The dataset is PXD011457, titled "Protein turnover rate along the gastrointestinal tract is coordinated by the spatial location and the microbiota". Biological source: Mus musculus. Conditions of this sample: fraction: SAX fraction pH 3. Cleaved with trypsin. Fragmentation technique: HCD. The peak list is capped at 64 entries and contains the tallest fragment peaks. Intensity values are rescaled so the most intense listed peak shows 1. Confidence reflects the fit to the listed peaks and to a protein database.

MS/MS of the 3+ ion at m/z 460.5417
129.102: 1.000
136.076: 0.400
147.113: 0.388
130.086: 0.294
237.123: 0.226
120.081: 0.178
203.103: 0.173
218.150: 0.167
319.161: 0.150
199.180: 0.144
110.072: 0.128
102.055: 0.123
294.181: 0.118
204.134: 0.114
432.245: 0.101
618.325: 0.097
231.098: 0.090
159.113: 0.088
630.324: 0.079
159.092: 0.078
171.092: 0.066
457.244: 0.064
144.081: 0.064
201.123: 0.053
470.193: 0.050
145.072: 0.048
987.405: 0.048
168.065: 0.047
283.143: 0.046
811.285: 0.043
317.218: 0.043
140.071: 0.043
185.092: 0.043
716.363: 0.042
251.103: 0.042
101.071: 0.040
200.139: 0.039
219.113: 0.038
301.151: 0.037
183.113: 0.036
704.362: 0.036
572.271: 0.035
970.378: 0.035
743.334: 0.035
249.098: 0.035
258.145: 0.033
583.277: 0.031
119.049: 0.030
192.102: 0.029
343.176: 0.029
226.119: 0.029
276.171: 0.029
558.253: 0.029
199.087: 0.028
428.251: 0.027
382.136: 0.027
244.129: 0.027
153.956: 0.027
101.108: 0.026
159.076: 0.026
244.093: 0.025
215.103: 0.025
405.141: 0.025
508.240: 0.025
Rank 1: TYKDEGNDYFK [99%]
Mods: none
Elemental formula: C62H86N14O22
Calculated mass: 1378.6041 Da
Matched intensity: 53%
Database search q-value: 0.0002
Source protein: Tetratricopeptide repeat protein 4 (Ttc4, Q8R3H9)
Residues: 81-91
Organism: Mus musculus
Measured neutral mass: 1378.603 Da
Order not fixed by the main ion series: T1-Y2, G6-N7
Peak assignments: 101.108 is Imm-K, 102.055 is Imm-E, 120.081 is Imm-F, 129.102 is y1-H2O+, 130.086 is y1-NH3+, 136.076 is Imm-Y, 147.113 is y1+, 237.123 is a2+, 276.171 is y2-H2O+, 294.181 is y2+, 457.244 is y3+, 508.240 is b4+, 558.253 is y9++, 572.271 is y4+, 743.334 is y6+, 970.378 is y8-NH3+, 987.405 is y8+